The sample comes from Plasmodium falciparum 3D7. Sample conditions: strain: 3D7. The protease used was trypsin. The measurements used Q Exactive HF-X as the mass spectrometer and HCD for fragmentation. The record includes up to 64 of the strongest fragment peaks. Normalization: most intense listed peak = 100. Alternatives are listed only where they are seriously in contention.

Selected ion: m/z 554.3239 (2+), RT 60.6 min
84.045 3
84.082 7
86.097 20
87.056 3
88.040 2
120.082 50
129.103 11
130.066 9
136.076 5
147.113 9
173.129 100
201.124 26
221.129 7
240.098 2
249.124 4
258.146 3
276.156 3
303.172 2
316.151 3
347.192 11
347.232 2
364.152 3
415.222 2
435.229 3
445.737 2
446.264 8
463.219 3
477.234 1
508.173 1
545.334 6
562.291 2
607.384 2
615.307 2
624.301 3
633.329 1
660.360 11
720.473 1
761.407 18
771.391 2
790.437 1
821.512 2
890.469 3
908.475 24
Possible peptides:
#1 ASQTIFLSLK | 0.80
#2 other | 0.20
Measured neutral mass: 1106.633 Da
Peak labels:
m/z 147.113: y1
m/z 347.232: y3
m/z 607.384: y5
m/z 720.473: y6
m/z 821.512: y7
m/z 761.407: b7
m/z 129.103: y1-H2O
m/z 84.045: immonium Q-NH3
m/z 84.082: immonium K-NH3
m/z 86.097: immonium L/I
m/z 120.082: immonium F